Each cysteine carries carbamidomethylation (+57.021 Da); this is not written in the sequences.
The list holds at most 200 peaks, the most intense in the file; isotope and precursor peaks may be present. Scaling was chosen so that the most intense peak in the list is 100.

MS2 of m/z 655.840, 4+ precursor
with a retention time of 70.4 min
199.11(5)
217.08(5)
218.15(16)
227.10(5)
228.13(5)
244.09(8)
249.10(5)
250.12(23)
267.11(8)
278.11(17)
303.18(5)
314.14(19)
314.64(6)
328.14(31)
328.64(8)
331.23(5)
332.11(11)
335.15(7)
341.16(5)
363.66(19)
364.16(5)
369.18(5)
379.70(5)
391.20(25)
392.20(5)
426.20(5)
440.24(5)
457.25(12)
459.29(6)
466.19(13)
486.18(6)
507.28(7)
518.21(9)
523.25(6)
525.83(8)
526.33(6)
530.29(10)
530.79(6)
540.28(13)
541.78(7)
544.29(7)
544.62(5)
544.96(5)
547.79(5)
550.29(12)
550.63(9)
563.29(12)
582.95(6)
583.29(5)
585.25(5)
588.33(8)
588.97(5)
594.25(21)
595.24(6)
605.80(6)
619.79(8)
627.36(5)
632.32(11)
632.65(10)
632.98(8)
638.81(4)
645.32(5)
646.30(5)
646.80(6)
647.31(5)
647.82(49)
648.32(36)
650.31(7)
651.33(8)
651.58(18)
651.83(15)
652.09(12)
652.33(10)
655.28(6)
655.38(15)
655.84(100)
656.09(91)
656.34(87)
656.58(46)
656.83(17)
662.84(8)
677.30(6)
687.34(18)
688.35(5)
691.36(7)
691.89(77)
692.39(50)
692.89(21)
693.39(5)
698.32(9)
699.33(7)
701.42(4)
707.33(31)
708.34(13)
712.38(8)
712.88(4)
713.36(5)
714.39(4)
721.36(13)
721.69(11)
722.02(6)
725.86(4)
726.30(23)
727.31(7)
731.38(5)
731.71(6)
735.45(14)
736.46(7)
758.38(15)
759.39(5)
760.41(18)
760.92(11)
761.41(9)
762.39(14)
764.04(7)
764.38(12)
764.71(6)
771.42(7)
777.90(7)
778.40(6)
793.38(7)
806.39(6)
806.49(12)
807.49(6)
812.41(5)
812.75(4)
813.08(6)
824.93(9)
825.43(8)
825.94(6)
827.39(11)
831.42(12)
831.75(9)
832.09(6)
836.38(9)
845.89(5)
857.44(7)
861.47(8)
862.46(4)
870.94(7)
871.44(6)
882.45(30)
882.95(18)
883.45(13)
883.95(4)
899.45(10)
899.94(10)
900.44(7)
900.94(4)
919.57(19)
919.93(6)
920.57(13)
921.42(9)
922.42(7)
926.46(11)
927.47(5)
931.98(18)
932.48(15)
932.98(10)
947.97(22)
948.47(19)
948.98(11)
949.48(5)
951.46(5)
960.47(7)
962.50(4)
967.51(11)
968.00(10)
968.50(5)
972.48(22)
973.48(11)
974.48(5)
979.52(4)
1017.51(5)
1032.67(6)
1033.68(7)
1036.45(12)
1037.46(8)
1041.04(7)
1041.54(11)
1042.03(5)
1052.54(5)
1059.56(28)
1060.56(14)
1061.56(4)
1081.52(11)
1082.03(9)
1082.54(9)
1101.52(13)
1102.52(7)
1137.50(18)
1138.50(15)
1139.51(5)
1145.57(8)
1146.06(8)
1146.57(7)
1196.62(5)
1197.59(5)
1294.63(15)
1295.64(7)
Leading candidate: KGPEQFAVDEHPRPETTIEQLAK (confident)
Theoretical neutral mass: 2619.3293 Da
Cleavages seen: 14 of 22
Organism: Nematostella vectensis
Neutral mass: 2619.331 Da
Fragment annotation: 218.15 y_2 +AK; 331.23 y_3 +L; 459.29 y_4 +Q; 588.33 y_5 +E; 701.42 y_6 +I; 691.89 y_12^2; 760.41 y_13^2 +H; 507.28 y_13^3; 824.93 y_14^2 +E; 550.29 y_14^3; 882.45 y_15^2 +D; 931.98 y_16^2 +V; 967.51 y_17^2 +A; 1041.04 y_18^2 +F; 812.41 y_21^3 +PEQ; 831.42 y_22^3 +G; 540.28 b_5; 687.34 b_6 +F; 758.38 b_7 +A; 379.70 b_7^2; 857.44 b_8 +V; 972.48 b_9 +D; 1101.52 b_10 +E; 619.79 b_11^2 +H; 960.47 b_17^2; 1081.52 b_19^2 +IE; 721.36 b_19^3; 1145.57 b_20^2 +Q; 764.04 b_20^3; 523.25 b_5-NH3; 951.46 b_17-H2O^2; 651.33 parent-H2O^4; 651.58 parent-NH3^4; 655.84 parent^4; 550.63 y_14^3 M+1; 651.83 parent-NH3^4 M+1; 652.09 parent-NH3^4 M+2; 652.33 parent-NH3^4 M+3; 656.09 parent^4 M+1; 656.34 parent^4 M+2; 656.58 parent^4 M+3; 688.35 b_6 M+1; 692.39 y_12^2 M+1; 692.89 y_12^2 M+2; 693.39 y_12^2 M+3; 721.69 b_19^3 M+1; 722.02 b_19^3 M+2; 759.39 b_7 M+1; 764.38 b_20^3 M+1; 764.71 b_20^3 M+2; 812.75 y_21^3 M+1; 813.08 y_21^3 M+2; 825.43 y_14^2 M+1; 825.94 y_14^2 M+2; 831.75 y_22^3 M+1; 832.09 y_22^3 M+2; 882.95 y_15^2 M+1; 883.45 y_15^2 M+2; 883.95 y_15^2 M+3; 932.48 y_16^2 M+1; 932.98 y_16^2 M+2; 968.00 y_17^2 M+1; 968.50 y_17^2 M+2; 973.48 b_9 M+1; 974.48 b_9 M+2; 1041.54 y_18^2 M+1; 1042.03 y_18^2 M+2; 1082.03 b_19^2 M+1; 1102.52 b_10 M+1; 1146.06 b_20^2 M+1; 1146.57 b_20^2 M+2

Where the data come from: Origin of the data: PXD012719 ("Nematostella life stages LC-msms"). Sample origin: Nematostella vectensis. enzyme=trypsin. How were the spectra acquired? On Q Exactive, using HCD.